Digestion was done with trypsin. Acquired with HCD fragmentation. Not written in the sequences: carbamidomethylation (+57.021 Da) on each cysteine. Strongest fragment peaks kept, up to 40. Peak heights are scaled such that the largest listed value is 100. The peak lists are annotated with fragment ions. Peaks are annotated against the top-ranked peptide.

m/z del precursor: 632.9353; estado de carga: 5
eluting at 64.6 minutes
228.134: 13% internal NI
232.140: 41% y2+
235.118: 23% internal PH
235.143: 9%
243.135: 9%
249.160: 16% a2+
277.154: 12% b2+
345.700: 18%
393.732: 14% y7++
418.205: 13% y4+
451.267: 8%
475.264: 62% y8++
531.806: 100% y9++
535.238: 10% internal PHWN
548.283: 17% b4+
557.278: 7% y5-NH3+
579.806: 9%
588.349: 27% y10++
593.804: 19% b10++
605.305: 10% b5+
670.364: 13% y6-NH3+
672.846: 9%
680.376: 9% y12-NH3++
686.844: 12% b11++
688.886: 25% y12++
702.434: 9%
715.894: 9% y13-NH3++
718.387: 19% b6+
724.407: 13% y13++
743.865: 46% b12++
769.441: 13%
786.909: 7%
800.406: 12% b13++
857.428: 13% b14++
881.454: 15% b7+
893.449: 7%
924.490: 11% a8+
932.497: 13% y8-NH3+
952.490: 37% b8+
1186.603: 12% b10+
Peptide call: LYRN[Deamidated]GIYAPHWNINANSLLYVIRGEGR
Chance of being right: 98%
Mods: deamidation on N4
Monoisotopic mass: 3159.6366 Da
Matched intensity: 87%
Order not shown by the fragments: L1-Y2, R3-N4, P9-H10, N16-S17, V21-R23, G24-E25, G26-R27